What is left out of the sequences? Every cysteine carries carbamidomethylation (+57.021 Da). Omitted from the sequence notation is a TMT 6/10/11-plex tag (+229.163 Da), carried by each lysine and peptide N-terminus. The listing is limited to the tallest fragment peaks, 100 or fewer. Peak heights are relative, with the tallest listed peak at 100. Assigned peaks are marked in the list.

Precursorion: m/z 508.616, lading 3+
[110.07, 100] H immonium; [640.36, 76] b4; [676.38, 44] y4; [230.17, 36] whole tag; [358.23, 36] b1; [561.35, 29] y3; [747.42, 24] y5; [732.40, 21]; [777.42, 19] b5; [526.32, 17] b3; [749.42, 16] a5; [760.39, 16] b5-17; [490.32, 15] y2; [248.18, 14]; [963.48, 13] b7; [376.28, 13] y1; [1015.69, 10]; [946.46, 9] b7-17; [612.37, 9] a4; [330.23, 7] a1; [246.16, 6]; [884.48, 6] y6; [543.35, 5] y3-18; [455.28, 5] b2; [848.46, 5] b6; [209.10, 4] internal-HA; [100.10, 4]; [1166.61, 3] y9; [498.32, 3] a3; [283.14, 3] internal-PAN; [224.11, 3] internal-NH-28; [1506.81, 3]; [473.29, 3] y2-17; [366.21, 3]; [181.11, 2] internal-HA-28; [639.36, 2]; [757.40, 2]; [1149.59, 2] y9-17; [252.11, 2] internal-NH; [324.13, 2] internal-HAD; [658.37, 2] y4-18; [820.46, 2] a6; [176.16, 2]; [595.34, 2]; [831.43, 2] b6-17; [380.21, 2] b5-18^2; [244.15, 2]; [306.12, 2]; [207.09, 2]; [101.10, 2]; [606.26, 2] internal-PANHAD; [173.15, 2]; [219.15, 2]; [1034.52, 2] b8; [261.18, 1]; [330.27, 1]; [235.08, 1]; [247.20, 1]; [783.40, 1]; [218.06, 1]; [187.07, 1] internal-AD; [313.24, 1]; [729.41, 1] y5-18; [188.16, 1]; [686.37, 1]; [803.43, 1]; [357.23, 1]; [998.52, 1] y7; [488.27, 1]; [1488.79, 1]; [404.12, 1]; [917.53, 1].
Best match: QPANHADANK
Confidence: almost certain, 99%
Modified residues: only the fixed ones
Calculated monoisotopic mass: 1522.8258 Da
Intensity explained: 85%
Bonds covered: 9 of 9
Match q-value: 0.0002

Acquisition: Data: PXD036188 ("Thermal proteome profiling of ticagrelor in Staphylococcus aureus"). The analysed material came from Staphylococcus aureus. Enzyme used for proteolysis: trypsin. Instrument: Q Exactive.